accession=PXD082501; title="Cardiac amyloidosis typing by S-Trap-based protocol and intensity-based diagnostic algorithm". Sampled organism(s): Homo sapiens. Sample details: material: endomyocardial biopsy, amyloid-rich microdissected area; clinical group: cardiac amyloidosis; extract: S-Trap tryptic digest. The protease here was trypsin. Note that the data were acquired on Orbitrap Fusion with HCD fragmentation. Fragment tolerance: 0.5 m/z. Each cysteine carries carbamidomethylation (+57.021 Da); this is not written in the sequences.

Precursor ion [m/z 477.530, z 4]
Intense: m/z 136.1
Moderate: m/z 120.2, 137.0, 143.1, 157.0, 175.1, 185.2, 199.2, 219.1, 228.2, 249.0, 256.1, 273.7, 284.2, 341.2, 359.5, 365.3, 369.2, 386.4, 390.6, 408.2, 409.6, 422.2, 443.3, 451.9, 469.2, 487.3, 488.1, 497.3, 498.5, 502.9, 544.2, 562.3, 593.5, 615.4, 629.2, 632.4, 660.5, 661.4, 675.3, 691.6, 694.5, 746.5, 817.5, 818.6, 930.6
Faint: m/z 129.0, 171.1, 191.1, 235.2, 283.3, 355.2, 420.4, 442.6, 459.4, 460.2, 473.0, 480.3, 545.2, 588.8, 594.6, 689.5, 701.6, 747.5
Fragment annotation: 136.1 (Imm-Y); 817.5 (y8); 497.3 (b4); 660.5 (b5); 185.2 (b3++); 562.3 (y5); 746.5 (y7); 632.4 (a5); 487.3 (y4-H2O); 369.2 (b3); 661.4 (b5 iso1); 498.5 (b4 iso1); 675.3 (y6); 409.6 (y8++); 818.6 (y8 iso1); 930.6 (y9); 256.1 (b2); 747.5 (y7 iso1)
Suggested sequence: RVIQYFAVIAAIGDRSK (prob. 99%)
Chemical formula: C87H143N25O23
Cleavages seen: 9 of 16
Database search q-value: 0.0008
From protein: Myosin-7 (MYH7, P12883)
Neutral mass: 1906.091 Da
Order not fixed by the main ion series: R1-V2, F6-V8, G13-K17